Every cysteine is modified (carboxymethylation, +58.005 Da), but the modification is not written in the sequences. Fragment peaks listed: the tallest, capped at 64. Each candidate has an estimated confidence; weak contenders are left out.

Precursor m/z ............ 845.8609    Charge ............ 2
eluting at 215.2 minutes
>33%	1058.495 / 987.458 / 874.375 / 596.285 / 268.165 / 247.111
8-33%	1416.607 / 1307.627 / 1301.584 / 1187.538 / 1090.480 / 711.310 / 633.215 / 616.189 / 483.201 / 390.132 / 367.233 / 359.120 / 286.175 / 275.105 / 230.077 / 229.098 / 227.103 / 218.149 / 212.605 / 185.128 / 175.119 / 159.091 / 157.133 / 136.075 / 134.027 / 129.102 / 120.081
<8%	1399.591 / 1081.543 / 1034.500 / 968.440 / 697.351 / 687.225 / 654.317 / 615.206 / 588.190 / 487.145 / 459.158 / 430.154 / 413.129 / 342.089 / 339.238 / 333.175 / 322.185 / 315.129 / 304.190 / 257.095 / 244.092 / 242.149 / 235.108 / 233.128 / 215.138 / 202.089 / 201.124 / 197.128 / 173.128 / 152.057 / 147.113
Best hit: CIDNEALYDICFR - 99%
Mods: only the fixed ones
Chemical formula: C72H107N17O26S2
Matched intensity: 66%
Bonds covered: 11 of 12
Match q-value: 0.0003
Precursor neutral mass: 1689.707 Da
Cleavage: one end was not made by the enzyme
Residues whose order the peaks leave open: C1-I2
Fragment annotation:
imm F: 120.08
a(1): 134.03
imm Y: 136.08
internal AL-CO: 157.13
y(1): 175.12
internal AL: 185.13
internal DN: 230.08
internal NE: 244.09
a(2): 247.11
b(2)-H2O: 257.10
b(2): 275.11
internal NEA: 315.13
y(2): 322.19
internal DNE: 359.12
b(3): 390.13
internal DNEA: 430.15
y(3): 483.20
b(4)-NH3: 487.15
y(4): 596.29
b(5)-H2O: 615.21
b(5)-NH3: 616.19
b(5): 633.22
b(6)-NH3: 687.23
y(5): 711.31
y(6): 874.38
y(7): 987.46
y(8): 1058.50
y(9): 1187.54
y(10): 1301.58
y(11)-NH3: 1399.59
y(11): 1416.61

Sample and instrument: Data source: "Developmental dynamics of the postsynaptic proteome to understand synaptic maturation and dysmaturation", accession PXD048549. The study covers Callithrix jacchus and Mus musculus. Postsynaptic density purified by differential and sucrose gradient centrifugation; reduction, carboxymethylation, desalting, trypsin digestion; nano-LC C18 250 min gradient on Q Exactive HF-X, positive mode, top-10 data-dependent acquisition, label-free quantification. The sample: health: normal; time: adult; extract: postsynaptic density fraction. Cleaved with trypsin. Which instrument and fragmentation? Q Exactive HF-X and HCD.